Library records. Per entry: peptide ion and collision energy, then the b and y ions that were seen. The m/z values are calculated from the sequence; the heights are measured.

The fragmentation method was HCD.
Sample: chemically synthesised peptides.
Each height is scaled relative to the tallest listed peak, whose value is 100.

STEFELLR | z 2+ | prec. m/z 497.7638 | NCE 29
-----
[175.119,16] y1
[189.087,32] b2
[288.203,18] y2
[318.130,6] b3
[339.203,3] y5++
[401.287,27] y3
[454.248,3] y7++
[530.330,41] y4
[677.398,96] y5
[806.441,100] y6
[907.488,4] y7
-----

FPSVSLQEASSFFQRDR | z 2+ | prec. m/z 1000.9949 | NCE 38
-----
[175.119,100] y1
[245.128,48] b2
[290.146,16] y2
[332.160,61] b3
[431.229,9] b4
[518.261,11] b5
[557.275,27] y9++
[621.797,2] y10++
[631.345,2] b6
[685.826,7] y11++
[742.368,9] y12++
[759.404,7] b7
[785.884,14] y13++
[835.418,11] y14++
[878.934,9] y15++
[888.446,7] b8
[927.461,43] y16++
[955.474,7] y7
[1042.506,7] y8
[1113.544,16] y9
[1242.586,2] y10
[1826.871,5] b16
-----

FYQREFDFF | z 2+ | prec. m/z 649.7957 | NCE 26
-----
[166.086,34] y1
[311.139,9] b2
[313.155,39] y2
[428.182,2] y3
[436.208,1] b6++
[439.198,2] b3
[493.722,26] b7++
[567.256,10] b8++
[575.250,1] y4
[576.261,3] y8++
[595.299,4] b4
[724.341,8] b5
[860.394,10] y6
[871.410,17] b6
[986.437,100] b7
[988.452,35] y7
[1133.505,42] b8
[1151.516,9] y8
-----

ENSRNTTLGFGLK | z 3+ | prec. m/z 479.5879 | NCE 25
-----
[147.113,10] y1
[244.093,2] b2
[260.197,4] y2
[261.158,3] y5++
[317.218,9] y3
[317.700,9] y6++
[351.662,2] b6++
[368.224,2] y7++
[402.186,2] b7++
[464.287,11] y4
[521.308,100] y5
[553.819,3] y10++
[597.336,31] y11++
[601.269,3] b5
[634.392,88] y6
[654.357,13] y12++
[702.317,4] b6
[735.440,22] y7
[803.364,8] b7
[836.488,2] y8
-----

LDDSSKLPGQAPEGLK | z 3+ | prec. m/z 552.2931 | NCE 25
-----
[147.113,3] y1
[229.118,45] b2
[272.160,6] y5++
[307.679,2] y6++
[317.218,4] y3
[344.145,10] b3
[371.708,1] y7++
[431.177,2] b4
[448.745,25] y9++
[457.235,1] b9++
[505.287,3] y10++
[521.264,5] b10++
[543.314,21] y5
[556.783,3] b11++
[569.335,5] y11++
[612.851,14] y12++
[614.351,11] y6
[646.304,8] b6
[656.367,24] y13++
[713.880,100] y14++
[742.409,3] y7
[759.388,6] b7
[771.394,78] y15++
[799.431,5] y8
[896.484,26] y9
[913.463,1] b9
[1009.568,4] y10
-----

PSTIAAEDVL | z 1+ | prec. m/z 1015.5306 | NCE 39
-----
[185.092,38] b2
[286.140,100] b3
[399.224,24] b4
[470.261,16] b5
[541.298,4] b6
[785.368,2] b8
-----

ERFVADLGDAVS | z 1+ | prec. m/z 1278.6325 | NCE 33
-----
[286.151,7] b2
[433.219,6] b3
[532.288,3] b4
[603.325,6] b5
[718.352,100] b6
[831.436,4] b7
[888.457,2] b8
[1003.484,75] b9
[1074.521,8] b10
[1149.590,13] y11
[1173.590,10] b11
-----

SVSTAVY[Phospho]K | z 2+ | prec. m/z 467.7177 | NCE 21
-----
[187.108,45] b2
[274.140,7] b3
[374.667,10] y6++
[390.142,4] y2
[424.202,1] y7++
[446.225,2] b5
[489.211,8] y3
[560.248,12] y4
[661.296,13] y5
[748.328,100] y6
-----

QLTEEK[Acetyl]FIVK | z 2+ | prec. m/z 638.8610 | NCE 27
-----
[147.113,33] y1
[242.150,32] b2
[246.181,32] y2
[343.198,6] b3
[359.265,14] y3
[467.766,5] y7++
[472.240,2] b4
[506.334,26] y4
[518.290,33] y8++
[574.832,3] y9++
[601.283,5] b5
[676.439,43] y5
[771.388,2] b6
[805.482,57] y6
[918.457,2] b7
[934.524,42] y7
[1031.541,2] b8
[1035.572,100] y8
[1130.609,2] b9
[1148.656,7] y9
-----

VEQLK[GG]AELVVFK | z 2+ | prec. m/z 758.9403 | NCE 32
-----
[147.113,33] y1
[229.118,43] b2
[294.181,90] y2
[357.177,83] b3
[393.250,54] y3
[470.261,16] b4
[492.318,25] y4
[513.285,3] b8++
[524.313,11] y8++
[562.819,2] b9++
[580.856,15] y9++
[605.402,22] y5
[644.885,7] y10++
[709.406,5] y11++
[712.399,12] b5
[734.445,31] y6
[783.436,6] b6
[805.482,100] y7
[912.479,6] b7
[1025.563,8] b8
[1047.620,64] y8
[1124.631,11] b9
[1160.704,38] y9
[1223.699,4] b10
[1288.762,14] y10
[1417.805,2] y11
-----

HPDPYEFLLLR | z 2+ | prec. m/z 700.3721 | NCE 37
-----
[175.119,17] y1
[235.119,42] b2
[288.203,3] y2
[350.146,5] b3
[401.287,4] y3
[514.371,4] y4
[525.803,6] y8++
[661.440,16] y5
[790.482,14] y6
[886.373,1] b7
[953.545,12] y7
[1050.598,100] y8
[1165.625,12] y9
[1262.678,14] y10
-----

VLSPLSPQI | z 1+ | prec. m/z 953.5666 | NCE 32
-----
[213.160,6] b2
[260.160,12] y2
[300.192,8] b3
[357.213,100] y3
[397.245,6] b4
[444.245,24] y4
[510.329,4] b5
[597.361,5] b6
[654.382,17] y6
[741.414,4] y7
-----